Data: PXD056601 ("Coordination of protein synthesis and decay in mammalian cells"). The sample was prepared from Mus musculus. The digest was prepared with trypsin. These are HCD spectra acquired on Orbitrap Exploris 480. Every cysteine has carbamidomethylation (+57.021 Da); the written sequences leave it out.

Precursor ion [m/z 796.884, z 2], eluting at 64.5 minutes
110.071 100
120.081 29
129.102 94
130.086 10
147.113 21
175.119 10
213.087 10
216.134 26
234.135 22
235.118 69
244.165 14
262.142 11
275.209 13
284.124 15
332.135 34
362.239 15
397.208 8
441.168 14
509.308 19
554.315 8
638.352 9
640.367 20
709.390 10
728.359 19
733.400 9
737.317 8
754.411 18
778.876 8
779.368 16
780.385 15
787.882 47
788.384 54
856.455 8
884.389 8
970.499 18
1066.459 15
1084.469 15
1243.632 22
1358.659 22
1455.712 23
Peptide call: HPDSSVNFAEFSKK (90%)
Modifications: none
Formula: C71H105N19O23
Matched intensity: 79%
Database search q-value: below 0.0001
Taxon: Mus musculus
Stretches of unproven order: S4-V6
Fragment ions: 147.113 -> y1, 275.209 -> y2, 362.239 -> y3, 509.308 -> y4, 638.352 -> y5, 709.390 -> y6, 856.455 -> y7, 970.499 -> y8, 1243.632 -> y11, 1358.659 -> y12, 1455.712 -> y13, 728.359 -> y13++, 235.118 -> b2, 737.317 -> b7, 884.389 -> b8, 1084.469 -> b10, 129.102 -> y1-H2O, 130.086 -> y1-NH3, 332.135 -> b3-H2O, 1066.459 -> b10-H2O, 787.882 -> precursor-H2O++, 213.087 -> internal PD, 216.134 -> internal SK, 110.071 -> imm H, 120.081 -> imm F, 788.384 -> precursor-H2O++ 13C